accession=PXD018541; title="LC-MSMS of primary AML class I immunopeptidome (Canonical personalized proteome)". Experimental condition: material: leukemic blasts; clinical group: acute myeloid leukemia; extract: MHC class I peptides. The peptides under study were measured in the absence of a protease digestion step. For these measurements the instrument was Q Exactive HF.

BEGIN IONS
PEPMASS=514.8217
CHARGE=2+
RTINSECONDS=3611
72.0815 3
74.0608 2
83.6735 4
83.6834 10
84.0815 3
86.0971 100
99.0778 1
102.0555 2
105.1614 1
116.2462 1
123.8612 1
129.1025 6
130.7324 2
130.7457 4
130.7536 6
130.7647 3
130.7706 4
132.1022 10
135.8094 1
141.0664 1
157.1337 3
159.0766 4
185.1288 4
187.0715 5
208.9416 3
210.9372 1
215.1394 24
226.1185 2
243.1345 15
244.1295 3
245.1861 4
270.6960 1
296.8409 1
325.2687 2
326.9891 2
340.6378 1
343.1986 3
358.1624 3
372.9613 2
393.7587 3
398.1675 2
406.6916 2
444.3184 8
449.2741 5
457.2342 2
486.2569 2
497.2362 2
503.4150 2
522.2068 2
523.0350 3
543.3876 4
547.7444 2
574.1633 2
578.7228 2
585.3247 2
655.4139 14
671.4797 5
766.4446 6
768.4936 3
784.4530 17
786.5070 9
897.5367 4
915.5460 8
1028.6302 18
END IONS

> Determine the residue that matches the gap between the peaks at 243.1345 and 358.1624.
The gap is 115.0279, which matches aspartate (D), residue mass 115.0269.

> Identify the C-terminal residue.
Residue: leucine or isoleucine (L/I).

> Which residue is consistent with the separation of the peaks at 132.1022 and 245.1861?
Observed 113.0839, residue mass 113.0841, matched to leucine or isoleucine (L/I).

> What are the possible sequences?
IEDKVKALL, 99%

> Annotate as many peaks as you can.
72.0815 -> imm V | 84.0815 -> imm K-NH3 | 86.0971 -> imm L/I | 102.0555 -> imm E | 132.1022 -> y1 | 157.1337 -> internal-AL-CO | 185.1288 -> internal-AL | 215.1394 -> a2 | 243.1345 -> b2 | 244.1295 -> internal-DK | 245.1861 -> y2 | 343.1986 -> internal-DKV | 358.1624 -> b3 | 393.7587 -> y7(2+) | 444.3184 -> y4 | 449.2741 -> b8(2+) | 486.2569 -> b4 | 543.3876 -> y5 | 585.3247 -> b5 | 671.4797 -> y6 | 766.4446 -> b7-H2O | 768.4936 -> y7-H2O | 784.4530 -> b7 | 786.5070 -> y7 | 897.5367 -> b8 | 915.5460 -> y8 | 1028.6302 -> prec